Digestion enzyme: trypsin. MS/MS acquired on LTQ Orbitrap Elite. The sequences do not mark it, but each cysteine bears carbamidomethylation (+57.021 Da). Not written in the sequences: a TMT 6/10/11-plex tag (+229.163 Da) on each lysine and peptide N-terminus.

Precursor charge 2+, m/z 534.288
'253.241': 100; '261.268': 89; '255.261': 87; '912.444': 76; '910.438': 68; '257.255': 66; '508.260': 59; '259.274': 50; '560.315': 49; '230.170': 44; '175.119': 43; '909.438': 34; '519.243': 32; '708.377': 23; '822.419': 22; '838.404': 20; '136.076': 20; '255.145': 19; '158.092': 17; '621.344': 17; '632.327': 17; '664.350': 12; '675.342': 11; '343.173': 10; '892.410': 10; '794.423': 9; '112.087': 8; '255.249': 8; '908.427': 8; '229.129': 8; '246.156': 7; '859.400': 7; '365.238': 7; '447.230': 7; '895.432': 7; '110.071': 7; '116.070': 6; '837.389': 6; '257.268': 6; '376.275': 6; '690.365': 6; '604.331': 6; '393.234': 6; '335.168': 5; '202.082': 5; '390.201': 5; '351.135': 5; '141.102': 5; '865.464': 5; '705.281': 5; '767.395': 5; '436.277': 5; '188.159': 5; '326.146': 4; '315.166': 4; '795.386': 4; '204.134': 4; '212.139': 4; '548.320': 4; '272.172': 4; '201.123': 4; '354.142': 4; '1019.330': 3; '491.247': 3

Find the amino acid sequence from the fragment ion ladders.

Charge 2+ and m/z 534.288 put the neutral mass of the precursor at 1066.561 Da.

y ions in order from the C-terminus, measured from water plus a proton (19.018):
y1 175.119: +156.101 = R
y2 246.156: +71.037 = A
y4 447.230: +201.074 = a gap consistent with N + S
y5 560.315: +113.085 = L/I
y6 675.342: +115.027 = D
What is left from the last y ion to MH+: 392.23 = Y with the terminal +229.16

b series (read from the N-terminus; start 1.007, a proton):
b1 393.234: +392.227 = Y with the terminal +229.16
b2 508.260: +115.026 = D
b3 621.344: +113.084 = L/I
b4 708.377: +87.033 = S
b5 822.419: +114.042 = N
From: last b ion; to: whole peptide (MH+ - H2O); difference: 227.14 = a gap consistent with A + R, or L/I + N, or Q + V

The matching sequence is YDLSNAR, which has a calculated mass of 1066.561 Da. The mass differences alone cannot distinguish L from I.

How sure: confident, 99%
Identified fragments: 112.087 -> imm(R-NH3); 136.076 -> imm(Y); 158.092 -> y(1)-NH3; 175.119 -> y(1); 229.129 -> y(2)-NH3; 230.170 -> tag ion; 246.156 -> y(2); 315.166 -> LSN internal; 343.173 -> y(3)-NH3; 365.238 -> a(1); 393.234 -> b(1); 447.230 -> y(4); 508.260 -> b(2); 560.315 -> y(5); 621.344 -> b(3); 675.342 -> y(6); 690.365 -> b(4)-H2O; 708.377 -> b(4); 794.423 -> a(5); 822.419 -> b(5)